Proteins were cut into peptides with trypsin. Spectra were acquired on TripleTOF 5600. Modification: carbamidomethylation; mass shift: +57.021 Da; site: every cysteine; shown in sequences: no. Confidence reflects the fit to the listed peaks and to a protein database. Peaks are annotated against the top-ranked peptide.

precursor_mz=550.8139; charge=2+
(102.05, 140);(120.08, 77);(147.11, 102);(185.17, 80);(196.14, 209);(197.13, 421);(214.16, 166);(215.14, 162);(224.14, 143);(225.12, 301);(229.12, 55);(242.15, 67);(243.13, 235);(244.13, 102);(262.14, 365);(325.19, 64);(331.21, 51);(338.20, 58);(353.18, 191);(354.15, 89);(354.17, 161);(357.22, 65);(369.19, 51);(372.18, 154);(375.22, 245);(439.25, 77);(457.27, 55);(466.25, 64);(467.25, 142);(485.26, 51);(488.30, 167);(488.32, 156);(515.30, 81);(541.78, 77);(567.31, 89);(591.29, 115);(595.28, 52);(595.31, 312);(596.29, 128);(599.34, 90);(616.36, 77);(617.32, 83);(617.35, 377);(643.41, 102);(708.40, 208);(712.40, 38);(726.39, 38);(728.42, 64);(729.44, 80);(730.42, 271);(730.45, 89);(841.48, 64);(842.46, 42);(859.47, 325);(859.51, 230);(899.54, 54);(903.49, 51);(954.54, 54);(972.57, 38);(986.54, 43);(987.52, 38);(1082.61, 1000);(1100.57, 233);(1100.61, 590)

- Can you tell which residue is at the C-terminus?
  K = lysine.

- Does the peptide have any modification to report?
  No, nothing to report.

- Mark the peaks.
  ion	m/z
Imm-E	102.05
y1+	147.11
a2+	214.16
internal-IE-CO	215.14
b2-H2O+	224.14
b2-NH3+	225.12
internal-ID	229.12
b2+	242.15
internal-IE	243.13
y2-H2O+	244.13
y2+	262.14
b3-H2O+	353.18
b3-NH3+	354.17
y3-H2O+	357.22
y3+	375.22
b4-H2O+	466.25
b4-NH3+	467.25
internal-IELE	485.26
y4+	488.30
b5-H2O+	595.31
b5-NH3+	596.29
y5-H2O+	599.34
y5+	617.35
b6-H2O+	708.40
y6-H2O+	712.40
b6+	726.39
y6+	730.42
y7-H2O+	841.48
y7-NH3+	842.46
y7+	859.47
b8+	954.54
y8+	972.57
precursor+	1100.61

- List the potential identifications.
  QIELEIIDK
Confidence: 99%
Other possibilities: none in contention

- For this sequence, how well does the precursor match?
  Computed m/z 550.8135, giving +0.7 ppm error.

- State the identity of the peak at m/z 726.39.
  The peak at m/z 726.39 is the ion b6+, which here means the first 6 residues (QIELEI), charge 1+.

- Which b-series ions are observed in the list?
  b2, b6 and b8.

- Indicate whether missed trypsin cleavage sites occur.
  Count: 0.